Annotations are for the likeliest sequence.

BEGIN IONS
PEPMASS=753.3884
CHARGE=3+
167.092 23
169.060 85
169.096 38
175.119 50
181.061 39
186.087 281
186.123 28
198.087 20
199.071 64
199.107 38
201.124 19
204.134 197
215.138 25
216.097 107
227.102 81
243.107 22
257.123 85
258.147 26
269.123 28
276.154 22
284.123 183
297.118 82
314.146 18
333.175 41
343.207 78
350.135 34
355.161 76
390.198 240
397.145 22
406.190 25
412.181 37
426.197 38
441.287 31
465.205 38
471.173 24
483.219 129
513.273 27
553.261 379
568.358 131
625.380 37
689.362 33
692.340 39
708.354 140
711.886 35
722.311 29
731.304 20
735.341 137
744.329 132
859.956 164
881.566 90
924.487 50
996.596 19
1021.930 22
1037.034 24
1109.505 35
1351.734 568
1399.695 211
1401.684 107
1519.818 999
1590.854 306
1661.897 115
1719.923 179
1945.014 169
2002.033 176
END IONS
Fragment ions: 175.119 -> y1 +R, 343.207 -> y3 +PA, 568.358 -> y5 +PK, 881.566 -> y7 +K(cam)K, 441.287 -> y7^2+, 996.596 -> y8 +D, 1351.734 -> y11 +PEE, 711.886 -> y12^2+ +A, 1519.818 -> y13 +P, 1590.854 -> y14 +A, 1661.897 -> y15 +A, 859.956 -> y16^2+ +G, 924.487 -> y17^2+ +E, 1945.014 -> y18 +P, 2002.033 -> y19 +G, 1037.034 -> y20^2+ +A, 186.087 -> b2 +GQ, 257.123 -> b3 +A, 314.146 -> b4 +G, 169.060 -> b2-NH3, 297.118 -> b4-NH3, 722.311 -> b9-NH3, 169.096 -> int. AP, 199.107 -> int. PE-CO, 227.102 -> int. PE, 284.123 -> int. GPE, 355.161 -> int. AGPE, 426.197 -> int. PEGAA, 471.173 -> int. PEED
Best candidate: GQAGPEGAAPAPEEDK(cam)KPKPAR, 30% / GQAGPEGAAPAPEEDKK(cam)PKPAR, 30% / GQAGPEGAAPAPEEDKKPK(cam)PAR, 10%
The peaks do not settle the modification site.
Observed mass: 2257.143 Da

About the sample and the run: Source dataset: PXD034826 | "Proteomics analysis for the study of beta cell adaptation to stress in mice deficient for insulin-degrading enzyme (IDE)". The specimen is from Mus musculus. Sample conditions: strain: NOD; material: pancreatic islets. The digestion used trypsin. Instrument used: timsTOF. Fragment peaks have been charge-reduced to 1+ wherever their charge could be determined.